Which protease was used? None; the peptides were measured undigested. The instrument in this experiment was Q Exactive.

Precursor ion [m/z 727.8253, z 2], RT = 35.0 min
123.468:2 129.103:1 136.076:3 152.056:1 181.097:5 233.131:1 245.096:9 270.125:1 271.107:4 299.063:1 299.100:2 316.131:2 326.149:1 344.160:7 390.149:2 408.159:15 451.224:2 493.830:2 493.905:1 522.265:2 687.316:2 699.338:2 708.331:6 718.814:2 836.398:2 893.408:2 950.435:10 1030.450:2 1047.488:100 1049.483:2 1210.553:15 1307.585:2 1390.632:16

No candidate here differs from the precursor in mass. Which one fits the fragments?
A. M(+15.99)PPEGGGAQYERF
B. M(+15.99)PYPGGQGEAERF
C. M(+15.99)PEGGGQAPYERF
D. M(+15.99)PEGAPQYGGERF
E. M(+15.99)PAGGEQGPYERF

B, that is, M(+15.99)PYPGGQGEAERF. Matching the b and y ions to the spectrum gives 4 for A, 11 for B, 4 for C, 4 for D and 5 for E.

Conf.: firm, 99%
Interpreted peaks:
| m/z | ion |
|---|---|
| 451.224 | y3 |
| 522.265 | y4 |
| 708.331 | y6 |
| 836.398 | y7 |
| 893.408 | y8 |
| 950.435 | y9 |
| 1047.488 | y10 |
| 1210.553 | y11 |
| 1307.585 | y12 |
| 245.096 | b2 |
| 408.159 | b3 |
| 1030.450 | y10-NH3 |
| 181.097 | b2-CH4SO |
| 344.160 | b3-CH4SO |
| 390.149 | b3-H2O |
| 718.814 | p-H2O²⁺ |
| 136.076 | imm Y |